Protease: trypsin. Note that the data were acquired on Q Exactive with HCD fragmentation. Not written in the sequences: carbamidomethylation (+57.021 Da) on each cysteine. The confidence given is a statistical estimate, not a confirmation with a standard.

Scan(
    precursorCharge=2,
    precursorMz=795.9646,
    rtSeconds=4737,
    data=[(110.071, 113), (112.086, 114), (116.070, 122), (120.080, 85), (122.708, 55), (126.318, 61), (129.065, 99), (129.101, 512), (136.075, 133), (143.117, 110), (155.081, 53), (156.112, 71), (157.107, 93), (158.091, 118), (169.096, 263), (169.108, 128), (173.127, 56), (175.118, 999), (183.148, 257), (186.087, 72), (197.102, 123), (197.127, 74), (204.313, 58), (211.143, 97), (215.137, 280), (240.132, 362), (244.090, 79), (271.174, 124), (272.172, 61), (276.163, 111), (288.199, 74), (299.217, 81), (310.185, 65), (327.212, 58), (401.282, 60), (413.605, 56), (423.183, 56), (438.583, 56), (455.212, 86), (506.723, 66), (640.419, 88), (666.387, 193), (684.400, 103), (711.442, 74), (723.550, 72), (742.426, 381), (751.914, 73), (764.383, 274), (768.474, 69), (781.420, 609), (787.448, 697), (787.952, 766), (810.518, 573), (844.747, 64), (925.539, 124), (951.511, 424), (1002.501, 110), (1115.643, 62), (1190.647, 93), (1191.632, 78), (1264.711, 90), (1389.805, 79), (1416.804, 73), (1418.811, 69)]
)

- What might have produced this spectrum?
  RGLPLEDVAPAALLR
Confidence: near certain, 99%
Other candidates: nothing close

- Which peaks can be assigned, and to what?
  - 112.086: imm. R-NH3
- 157.107: y1-H2O
- 158.091: y1-NH3
- 169.096: int(AP)
- 175.118: y1
- 183.148: int(LP-CO)
- 197.102: b2-NH3
- 211.143: int(LP)
- 240.132: int(APA)
- 271.174: y2-NH3
- 288.199: y2
- 299.217: a3
- 310.185: b3-NH3
- 327.212: b3
- 401.282: y3
- 455.212: int(PLED)
- 640.419: y6
- 666.387: b6
- 711.442: y7
- 764.383: b7-NH3
- 781.420: b7
- 787.448: prec-NH3^2+
- 787.952: prec-NH3^2+ isotope
- 810.518: y8
- 925.539: y9
- 951.511: b9
- 1190.647: b12
- 1264.711: y12
- 1416.804: b14

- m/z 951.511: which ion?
  m/z 951.511: b9, the first 9 residues (RGLPLEDVA), charge 1+.

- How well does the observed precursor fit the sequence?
  Taking 795.9699 as the calculated m/z, the error equals -6.7 ppm.